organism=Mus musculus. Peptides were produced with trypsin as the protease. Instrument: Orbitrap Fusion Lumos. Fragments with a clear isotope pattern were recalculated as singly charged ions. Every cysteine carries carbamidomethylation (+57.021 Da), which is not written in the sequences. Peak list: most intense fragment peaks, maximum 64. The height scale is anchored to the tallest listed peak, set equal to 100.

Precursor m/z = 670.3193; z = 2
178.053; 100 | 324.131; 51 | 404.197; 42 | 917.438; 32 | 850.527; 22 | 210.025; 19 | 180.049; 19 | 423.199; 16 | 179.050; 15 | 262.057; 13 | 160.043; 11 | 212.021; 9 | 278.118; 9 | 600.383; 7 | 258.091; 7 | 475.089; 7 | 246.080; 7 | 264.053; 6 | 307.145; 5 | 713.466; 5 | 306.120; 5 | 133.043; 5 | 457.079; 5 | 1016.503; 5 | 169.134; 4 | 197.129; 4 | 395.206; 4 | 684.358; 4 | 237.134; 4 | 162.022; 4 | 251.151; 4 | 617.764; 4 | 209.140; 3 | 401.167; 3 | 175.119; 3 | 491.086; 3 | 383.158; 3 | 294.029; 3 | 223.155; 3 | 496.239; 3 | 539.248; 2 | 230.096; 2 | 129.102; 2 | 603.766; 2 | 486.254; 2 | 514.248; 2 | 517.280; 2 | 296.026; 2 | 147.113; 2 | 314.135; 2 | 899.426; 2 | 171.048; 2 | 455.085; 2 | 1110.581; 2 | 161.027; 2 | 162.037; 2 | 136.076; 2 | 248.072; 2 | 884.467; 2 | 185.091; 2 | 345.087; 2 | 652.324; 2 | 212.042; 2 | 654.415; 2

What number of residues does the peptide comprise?
A total of 12 residues.

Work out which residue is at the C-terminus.
Lysine [K].

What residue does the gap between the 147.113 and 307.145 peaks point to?
A residue mass of 160.031, that of cysteine (C) with carbamidomethylation, matches the observed gap of 160.032.

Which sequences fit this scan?
DAHVPSESIPCK
Probability: 99%

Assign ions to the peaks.
| m/z | ion |
|---|---|
| 147.113 | y(1) |
| 307.145 | y(2) |
| 404.197 | y(3) |
| 517.280 | y(4) |
| 917.438 | y(8) |
| 1016.503 | y(9) |
| 324.131 | b(3) |
| 423.199 | b(4) |
| 129.102 | y(1)-H2O |
| 899.426 | y(8)-H2O |
| 306.120 | b(3)-H2O |
| 395.206 | a(4) |
| 314.135 | int. PSE |
| 401.167 | int. PSES |
| 514.248 | int. PSESI |
| 133.043 | imm C(cam) |

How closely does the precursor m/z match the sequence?
The calculated value is m/z 670.3192, and the resulting error is +0.2 ppm.